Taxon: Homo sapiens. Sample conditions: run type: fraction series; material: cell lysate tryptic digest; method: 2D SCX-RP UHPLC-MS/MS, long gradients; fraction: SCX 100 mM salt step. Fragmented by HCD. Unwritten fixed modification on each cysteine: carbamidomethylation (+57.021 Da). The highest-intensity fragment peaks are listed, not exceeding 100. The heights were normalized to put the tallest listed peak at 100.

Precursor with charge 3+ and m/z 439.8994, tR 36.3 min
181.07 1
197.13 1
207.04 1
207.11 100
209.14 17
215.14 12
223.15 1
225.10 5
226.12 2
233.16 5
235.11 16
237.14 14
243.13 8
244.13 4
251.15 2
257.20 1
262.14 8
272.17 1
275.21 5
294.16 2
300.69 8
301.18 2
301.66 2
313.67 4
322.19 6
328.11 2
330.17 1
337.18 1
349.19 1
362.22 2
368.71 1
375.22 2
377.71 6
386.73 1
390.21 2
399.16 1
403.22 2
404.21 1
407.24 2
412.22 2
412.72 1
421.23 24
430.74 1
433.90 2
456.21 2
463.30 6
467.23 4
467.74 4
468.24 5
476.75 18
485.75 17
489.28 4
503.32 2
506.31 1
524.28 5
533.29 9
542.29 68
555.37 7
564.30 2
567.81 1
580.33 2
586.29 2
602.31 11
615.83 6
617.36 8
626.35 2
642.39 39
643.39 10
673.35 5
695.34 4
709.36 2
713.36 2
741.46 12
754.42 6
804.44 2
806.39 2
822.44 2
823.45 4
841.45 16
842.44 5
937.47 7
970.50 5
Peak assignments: [(262.14, "y2 +DK"), (375.22, "y3 +L"), (503.32, "y4 +K"), (617.36, "y5 +N"), (754.42, "y6 +H"), (377.71, "y6++"), (841.45, "y7 +S"), (421.23, "y7++"), (970.50, "y8 +E"), (485.75, "y8++"), (542.29, "y9++ +L"), (615.83, "y10++ +F"), (235.11, "b2 +SF"), (586.29, "b10++"), (244.13, "y2-H2O"), (368.71, "y6-H2O++"), (823.45, "y7-H2O"), (412.22, "y7-H2O++"), (412.72, "y7-NH3++"), (476.75, "y8-H2O++"), (533.29, "y9-H2O++"), (207.11, "a2"), (433.90, "precursor-H2O+++"), (215.14, "int(LE-CO)"), (225.10, "int(SH)"), (243.13, "int(LE)"), (330.17, "int(LES)"), (467.23, "int(LESH)")]
Peptide candidates: {"SFLESHNKLDK": "almost certain"}
Modifications: none; Chemical formula: C58H92N16O19; Mass error: +3.0 ppm; Share of listed intensity explained: 60%; Stretches of unproven order: none